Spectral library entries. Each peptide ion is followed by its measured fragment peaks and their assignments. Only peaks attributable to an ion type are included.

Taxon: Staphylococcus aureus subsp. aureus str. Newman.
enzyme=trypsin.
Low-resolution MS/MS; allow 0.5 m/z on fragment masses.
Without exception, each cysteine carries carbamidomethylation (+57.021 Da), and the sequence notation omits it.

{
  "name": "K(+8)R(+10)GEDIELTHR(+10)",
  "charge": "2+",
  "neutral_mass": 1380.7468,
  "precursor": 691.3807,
  "peaks": [[285.2,49,"b2-H2O"],[303.3,56,"b2"],[343.2,60,"b3-NH3"],[461.4,40,"a4"],[471.4,49,"b4-H2O"],[489.3,100,"b4"],[519.3,87,"y4-NH3"],[536.3,273,"y4"],[586.3,131,"b5-H2O"],[604.4,642,"b5"],[682.2,999,"precursor-H2O++"],[761.5,52,"y6-NH3"],[778.5,840,"y6"],[779.5,291,"y6 13C"],[846.6,106,"b7"],[893.5,117,"y7"],[941.6,52,"b8-H2O"],[959.6,68,"b8"],[1060.7,57,"b9"],[1062.6,46,"y9-NH3"],[1079.6,310,"y9"],[1080.8,67,"y9 13C"],[1180.7,37,"b10-NH3"],[1197.7,263,"b10"],[1198.8,57,"b10 13C"]]
}
Estimated confidence: firm, 99%

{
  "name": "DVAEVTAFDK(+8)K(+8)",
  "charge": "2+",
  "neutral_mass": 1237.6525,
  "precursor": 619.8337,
  "peaks": [[187.2,42,"a2"],[215.1,32,"b2"],[286.1,28,"b3"],[291.2,60,"y2"],[415.3,105,"b4"],[416.4,30,"b4 13C"],[512.8,261,"y9++"],[562.6,180,"y10++"],[610.6,999,"precursor-H2O++"],[668.5,35,"b7-H2O"],[686.5,44,"b7"],[725.5,206,"y6"],[824.4,240,"y7"],[948.7,53,"b9"],[953.7,116,"y8"],[954.7,72,"y8 13C"],[1024.7,102,"y9"],[1025.7,45,"y9 13C"],[1067.5,21,"b10-NH3"]]
}
Estimated confidence: firm, 99%

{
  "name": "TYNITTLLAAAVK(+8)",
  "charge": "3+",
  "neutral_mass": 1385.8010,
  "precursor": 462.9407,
  "peaks": [[137.1,36,"y1-H2O"],[155.2,65,"y1"],[290.7,250,"y6++"],[325.2,192,"y3"],[395.3,556,"b7-H2O++"],[397.9,225,"y8++"],[531.9,115,"b10++"],[567.4,117,"b11++"],[580.4,999,"y6"],[617.1,148,"b12++"],[693.5,183,"y7"],[694.5,278,"b6"],[789.5,171,"b7-H2O"],[790.5,73,"b7-H2O 13C"],[794.6,133,"y8"],[807.5,442,"b7"],[808.6,42,"b7 13C"],[920.6,108,"b8"]]
}
Estimated confidence: firm, 99%